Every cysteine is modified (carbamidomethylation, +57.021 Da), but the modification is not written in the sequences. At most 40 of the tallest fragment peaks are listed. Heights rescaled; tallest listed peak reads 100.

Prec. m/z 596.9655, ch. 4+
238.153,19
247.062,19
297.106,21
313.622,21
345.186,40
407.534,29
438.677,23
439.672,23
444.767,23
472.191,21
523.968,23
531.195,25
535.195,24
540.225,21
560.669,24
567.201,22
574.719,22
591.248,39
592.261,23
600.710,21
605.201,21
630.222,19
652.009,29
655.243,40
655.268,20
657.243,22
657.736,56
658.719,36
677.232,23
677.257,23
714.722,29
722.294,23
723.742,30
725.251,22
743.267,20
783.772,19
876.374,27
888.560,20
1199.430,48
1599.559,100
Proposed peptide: DMGMGNMHHGMDMPGMDMSM(+15.99)R
Conf.: 50%
Next best: DMGMGNMHHGMDMPGMDM(+15.99)SMR [40%]
The site of the modification is ambiguous.
Protein: Multicopper oxidase PcoA (CCNA_01015, A0A0H3C598); Residues: 361-381; Taxon: Caulobacter vibrioides
Explained peaks, assuming the first: 1599.559 b15, 657.736 b12++, 1199.430 b11, 655.243 y5, 345.186 y3-CH4SO, 714.722 b13-NH3++, 876.374 y8-CH4SO, 722.294 y6-CH4SO, 540.225 y4

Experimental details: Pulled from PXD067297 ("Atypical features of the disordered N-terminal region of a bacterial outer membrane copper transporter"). Organism: Caulobacter vibrioides NA1000. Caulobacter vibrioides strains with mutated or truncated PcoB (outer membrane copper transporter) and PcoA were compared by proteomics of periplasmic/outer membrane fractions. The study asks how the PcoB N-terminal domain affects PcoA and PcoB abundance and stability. Conditions of this sample: strain: NA1000; medium: PYE. Enzyme used for proteolysis: trypsin. Which instrument? timsTOF Pro.